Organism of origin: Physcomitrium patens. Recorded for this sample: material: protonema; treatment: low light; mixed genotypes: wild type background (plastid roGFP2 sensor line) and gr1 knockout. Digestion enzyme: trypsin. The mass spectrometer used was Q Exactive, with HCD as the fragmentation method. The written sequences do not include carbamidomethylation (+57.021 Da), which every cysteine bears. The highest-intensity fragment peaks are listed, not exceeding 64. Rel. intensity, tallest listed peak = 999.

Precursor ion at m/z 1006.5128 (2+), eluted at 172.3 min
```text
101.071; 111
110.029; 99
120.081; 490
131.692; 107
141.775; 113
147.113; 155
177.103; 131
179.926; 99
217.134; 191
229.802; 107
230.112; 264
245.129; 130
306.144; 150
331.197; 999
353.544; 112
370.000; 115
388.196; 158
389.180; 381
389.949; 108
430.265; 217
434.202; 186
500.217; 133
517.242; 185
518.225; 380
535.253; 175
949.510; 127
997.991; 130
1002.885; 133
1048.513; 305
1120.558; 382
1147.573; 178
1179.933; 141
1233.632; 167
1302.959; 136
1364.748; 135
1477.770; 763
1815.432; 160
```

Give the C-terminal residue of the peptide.
Lysine, written K.

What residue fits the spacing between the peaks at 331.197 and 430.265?
Measured gap 99.068 versus residue mass 99.068: a match to valine (V).

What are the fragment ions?
y1 +K (147.113); y3 +PS (331.197); y4 +V (430.265); y9 (949.510); y12 +IGN (1233.632); y14 +PF (1477.770); b2 +QT (230.112); b4 +GF (434.202); b5 +T (535.253); b11 (1120.558); b5-H2O (517.242); b5-NH3 (518.225); a1 (101.071); precursor-NH3 2+ (997.991); PF-CO internal (217.134); PF internal (245.129); TGF internal (306.144); imm. F (120.081)

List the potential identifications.
QTGFTPFIGNGFSLDVPSK, probability 99%

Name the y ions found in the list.
y1, y3, y4, y9, y12 and y14.

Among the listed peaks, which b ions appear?
b2, b4, b5 and b11.